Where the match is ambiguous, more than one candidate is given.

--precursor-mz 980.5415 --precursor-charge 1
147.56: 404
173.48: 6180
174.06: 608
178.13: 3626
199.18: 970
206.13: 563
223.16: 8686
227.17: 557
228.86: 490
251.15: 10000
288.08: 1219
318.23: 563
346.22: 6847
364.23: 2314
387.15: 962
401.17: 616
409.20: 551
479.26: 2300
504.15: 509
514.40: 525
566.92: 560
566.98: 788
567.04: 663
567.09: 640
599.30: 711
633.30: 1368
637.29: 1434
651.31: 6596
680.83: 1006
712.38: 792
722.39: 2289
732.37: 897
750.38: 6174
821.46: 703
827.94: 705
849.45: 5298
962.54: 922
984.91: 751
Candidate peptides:
- HLIDGDVVL - 99%
Modifications: none
Theoretical neutral mass: 979.5338 Da
Mass error: +0.4 ppm
Intensity explained: 66%
Backbone bonds with an ion: 6 of 8
Protein match: DNA-directed RNA polymerase III subunit RPC1 (POLR3A, O14802)
Residues the ladder does not order: H1-L2, G5-D6
Marked peaks:
199.18 int LI-CO
223.16 a2
227.17 int LI
251.15 b2
288.08 int DGD
364.23 b3
387.15 int DGDV
401.17 int IDGD
479.26 b4
599.30 y6-H2O
633.30 b6-H2O
651.31 b6
712.38 y7-H2O
722.39 a7
732.37 b7-H2O
750.38 b7
821.46 a8
849.45 b8
962.54 parent-H2O

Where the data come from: The sample under study is from Homo sapiens. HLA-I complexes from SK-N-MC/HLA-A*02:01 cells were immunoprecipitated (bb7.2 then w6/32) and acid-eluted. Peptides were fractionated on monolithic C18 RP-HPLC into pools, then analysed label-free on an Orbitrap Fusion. Sample conditions: run type: fraction series; strain: SK-N-MC expressing HLA-A*02:01; material: cells; health: Ewing sarcoma; treatment: interferon gamma; dose: 100 IU/mL; time: 24 h; extract: HLA class I peptides (bb7.2 immunoprecipitation); fraction: 2. The peptides were analyzed without enzymatic digestion. The mass spectrometer used was Orbitrap Fusion, with HCD as the fragmentation method.